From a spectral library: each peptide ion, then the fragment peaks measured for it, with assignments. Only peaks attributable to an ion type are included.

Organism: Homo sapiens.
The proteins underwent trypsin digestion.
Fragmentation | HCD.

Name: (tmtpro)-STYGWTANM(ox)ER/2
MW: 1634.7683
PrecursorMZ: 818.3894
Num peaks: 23
112.087 48 imm R-NH3
158.092 66 y(1)-NH3
159.091 57 imm W
175.118 439 y(1)
286.150 64 y(2)-H2O
287.134 79 y(2)-NH3
304.161 121 y(2)
305.215 101 whole tag
392.246 165 b(1)
493.295 105 b(2)
628.364 105 a(3)
656.357 93 b(3)
713.379 186 b(4)
786.390 999 p-CH4SO²⁺
871.460 127 a(5)
899.469 88 b(5)
916.425 92 y(8)-CH4SO
1000.506 59 b(6)
1071.537 66 b(7)
1143.485 48 y(9)
1180.536 86 y(10)-CH4SO
1185.590 49 b(8)
1244.531 46 y(10)
Probability correct: 99%

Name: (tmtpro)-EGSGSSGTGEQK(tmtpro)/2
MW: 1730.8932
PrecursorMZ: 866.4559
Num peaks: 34
305.217 513 whole tag
406.265 291 a(1)
434.260 999 b(1)
451.323 829 y(1)
491.282 266 b(2)
550.320 149 a(3)
562.356 172 y(2)-NH3
578.311 210 b(3)
579.380 704 y(2)
635.335 268 b(4)
694.370 114 a(5)
704.355 90 b(5)-H2O
708.423 147 y(3)
722.366 416 b(5)
765.447 626 y(4)
781.400 123 a(6)
791.392 99 b(6)-H2O
809.395 392 b(6)
857.452 220 p-H2O²⁺
923.519 473 y(6)
939.474 188 a(8)
949.452 103 b(8)-H2O
967.468 296 b(8)
1010.549 367 y(7)
1024.497 186 b(9)
1097.580 217 y(8)
1125.535 123 a(10)
1153.528 670 b(10)
1154.587 197 y(9)
1241.625 114 y(10)
1253.599 101 a(11)
1263.578 119 b(11)-H2O
1281.592 397 b(11)
1298.650 608 y(11)
Probability correct: 99%

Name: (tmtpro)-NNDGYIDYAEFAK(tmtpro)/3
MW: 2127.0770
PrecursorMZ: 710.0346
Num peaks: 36
120.081 177 imm F
136.075 999 imm Y
173.092 15 internal AE-CO
201.087 63 internal AE
207.113 43 internal YA-CO
229.118 74 internal ID
235.108 45 internal YA
251.103 83 internal DY-CO
261.683 12 y(2)²⁺
279.098 60 internal DY
305.216 44 whole tag
350.135 29 internal DYA
364.149 16 internal YAE
392.182 32 internal YID
419.259 47 b(1)
451.322 353 y(1)
522.358 349 y(2)
533.301 49 b(2)
648.328 129 b(3)
669.427 205 y(3)
688.323 21 b(4)-NH3
705.350 478 b(4)
780.459 20 y(4)-H2O
798.469 98 y(4)
840.419 106 a(5)
850.400 26 b(5)-H2O
851.393 44 b(5)-NH3
868.413 439 b(5)
869.507 32 y(5)
870.512 36 y(5) M+1
953.505 13 a(6)
981.497 63 b(6)
1079.505 18 b(7)-NH3
1096.524 315 b(7)
1259.579 16 b(8)
1260.588 25 b(8) M+1
Probability correct: 99%

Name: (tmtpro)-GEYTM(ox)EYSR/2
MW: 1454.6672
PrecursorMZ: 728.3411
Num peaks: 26
112.087 44 imm R-NH3
136.076 168 imm Y
158.092 55 y(1)-NH3
175.119 231 y(1)
245.124 95 y(2)-NH3
262.151 37 y(2)
362.237 39 b(1)
408.187 52 y(3)-NH3
425.214 175 y(3)
463.285 70 a(2)
491.280 105 b(2)
554.257 65 y(4)
626.347 52 a(3)
637.294 41 y(5)-CH4SO
654.344 82 b(3)
696.342 999 p-CH4SO²⁺
737.381 58 b(4)-H2O
738.341 29 y(6)-CH4SO
755.389 96 b(4)
838.426 53 b(5)-CH4SO
901.402 133 y(7)-CH4SO
967.469 129 b(6)-CH4SO
1031.463 38 b(6)
1130.534 25 b(7)-CH4SO
1263.540 39 b(8)-H2O
1264.542 42 b(8)-H2O M+1
Probability correct: 99%

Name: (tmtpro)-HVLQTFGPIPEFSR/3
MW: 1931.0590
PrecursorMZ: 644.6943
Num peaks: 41
110.071 60 imm H
120.081 181 imm F
155.081 115 internal GP
158.092 33 y(1)-NH3
175.119 147 y(1)
183.149 184 internal PI-CO
199.108 46 internal PE-CO
211.144 32 internal PI
221.641 209 b(1)²⁺
227.103 112 internal PE
242.150 51 internal LQ
245.124 30 y(2)-NH3
271.175 255 b(2)²⁺
305.215 48 whole tag
318.161 49 y(5)²⁺
327.718 107 b(3)²⁺
374.170 64 internal PEF
391.747 187 b(4)²⁺
392.194 57 y(3)-NH3
409.219 126 y(3)
414.280 137 a(1)
433.265 224 b(5)-H2O²⁺
442.275 999 b(1)
513.348 93 a(2)
538.261 39 y(4)
541.343 591 b(2)
618.287 157 y(5)-NH3
626.433 36 a(3)
635.314 589 y(5)
654.427 391 b(3)
748.397 39 y(6)
782.485 72 b(4)
845.450 265 y(7)
846.453 276 y(7) M+1
865.522 31 b(5)-H2O
885.451 34 y(8)-NH3
902.471 410 y(8)
903.475 464 y(8) M+1
1049.540 176 y(9)
1150.586 113 y(10)
1261.629 31 y(11)-NH3
Probability correct: 99%

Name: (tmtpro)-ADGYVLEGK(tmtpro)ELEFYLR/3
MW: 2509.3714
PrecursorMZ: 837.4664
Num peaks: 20
120.081 370 imm F
136.076 586 imm Y
175.119 999 y(1)
300.155 237 internal LEG
305.215 471 whole tag
376.252 282 b(1)
491.280 586 b(2)
548.302 223 b(3)
598.334 503 y(4)
683.365 229 a(4)
711.364 601 b(4)
727.375 155 y(5)
810.431 513 b(5)
840.465 330 y(6)
923.526 201 b(6)
969.502 172 y(7)
1052.559 161 b(7)
1053.568 175 b(7) M+1
1458.834 156 y(9)
1459.833 260 y(9) M+1
Probability correct: 99%